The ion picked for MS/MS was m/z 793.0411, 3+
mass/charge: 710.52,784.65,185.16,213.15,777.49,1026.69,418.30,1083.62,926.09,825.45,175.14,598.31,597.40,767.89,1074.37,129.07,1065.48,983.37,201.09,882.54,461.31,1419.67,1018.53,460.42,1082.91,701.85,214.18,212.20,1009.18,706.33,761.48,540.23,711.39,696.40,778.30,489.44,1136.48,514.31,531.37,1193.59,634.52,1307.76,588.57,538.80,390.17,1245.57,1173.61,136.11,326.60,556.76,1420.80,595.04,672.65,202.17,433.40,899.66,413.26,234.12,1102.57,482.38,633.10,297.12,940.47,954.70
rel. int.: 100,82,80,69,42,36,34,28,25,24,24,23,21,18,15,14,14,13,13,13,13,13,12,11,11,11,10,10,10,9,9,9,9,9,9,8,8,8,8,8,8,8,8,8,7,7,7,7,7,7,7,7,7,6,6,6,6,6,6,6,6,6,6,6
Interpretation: IVLSNSNDDPEGAC(+57.02)KPFDKDR
Match confidence: 99%
Mods: carbamidomethylation on C14
Theoretical neutral mass: 2376.1016 Da
Bond coverage: 13 of 20
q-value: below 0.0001
Organism: Mycolicibacterium smegmatis
Stretches of unproven order: I1-V2, N7-D8, P10-E11, C14-K15, P16-D18, K19-D20
Ions assigned: 175.14 (y1), 185.16 (a2), 213.15 (b2), 413.26 (b4), 418.30 (y3), 597.40 (y10²⁺), 710.52 (y12²⁺), 767.89 (y13²⁺), 777.49 (y6), 778.30 (y6 isotope), 825.45 (b8-H2O or y14²⁺), 882.54 (y15²⁺), 926.09 (y16²⁺), 940.47 (b9-H2O), 983.37 (y17²⁺), 1026.69 (y18²⁺), 1065.48 (y8), 1082.91 (y19²⁺), 1136.48 (y9), 1193.59 (y10), 1419.67 (y12), 1420.80 (y12 isotope)

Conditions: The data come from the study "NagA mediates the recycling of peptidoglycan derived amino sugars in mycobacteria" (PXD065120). The specimen is from Mycolicibacterium smegmatis. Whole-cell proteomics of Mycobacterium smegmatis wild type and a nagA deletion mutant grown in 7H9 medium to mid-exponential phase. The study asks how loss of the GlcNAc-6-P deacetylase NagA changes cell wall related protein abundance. Recorded for this sample: material: whole cells; medium: Middlebrook 7H9; time: mid-exponential phase (OD600 0.8); genotype: nagA deletion mutant. Protein digestion was performed with trypsin. Instrument used: Orbitrap Fusion. Fragment m/z values are accurate only to about 0.5.